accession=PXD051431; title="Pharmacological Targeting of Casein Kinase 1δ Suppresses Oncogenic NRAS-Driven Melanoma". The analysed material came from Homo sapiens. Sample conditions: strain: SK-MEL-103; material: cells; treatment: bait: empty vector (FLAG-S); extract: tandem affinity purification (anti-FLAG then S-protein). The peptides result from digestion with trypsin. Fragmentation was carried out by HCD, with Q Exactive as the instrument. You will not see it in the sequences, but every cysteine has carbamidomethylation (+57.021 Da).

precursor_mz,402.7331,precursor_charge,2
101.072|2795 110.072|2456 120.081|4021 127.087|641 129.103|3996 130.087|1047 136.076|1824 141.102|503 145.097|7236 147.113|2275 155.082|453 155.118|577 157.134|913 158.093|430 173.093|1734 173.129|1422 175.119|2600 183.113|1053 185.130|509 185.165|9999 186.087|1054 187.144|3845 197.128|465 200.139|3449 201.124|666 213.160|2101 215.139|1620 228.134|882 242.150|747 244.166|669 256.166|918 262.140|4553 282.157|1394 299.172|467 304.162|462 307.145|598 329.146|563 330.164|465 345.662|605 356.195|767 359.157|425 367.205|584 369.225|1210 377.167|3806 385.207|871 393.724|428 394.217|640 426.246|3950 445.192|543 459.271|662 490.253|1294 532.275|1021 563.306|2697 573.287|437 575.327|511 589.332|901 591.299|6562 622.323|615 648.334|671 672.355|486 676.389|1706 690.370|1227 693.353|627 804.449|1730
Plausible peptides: {"QLHGPPR": 0.90}
Mods: none | Formula: C35H57N13O9 | Calculated mass: 803.4402 Da | Precursor error: +14.2 ppm | Matched intensity: 21% | Bonds covered: 5 of 6
Assignments:
* 101.072 = a1
* 110.072 = imm(H)
* 158.093 = y1-NH3
* 175.119 = y1
* 242.150 = b2
* 282.157 = y5++
* 369.225 = y3
* 393.724 = parent-H2O++
* 394.217 = parent-NH3++
* 426.246 = y4
* 563.306 = y5
* 676.389 = y6
* 804.449 = parent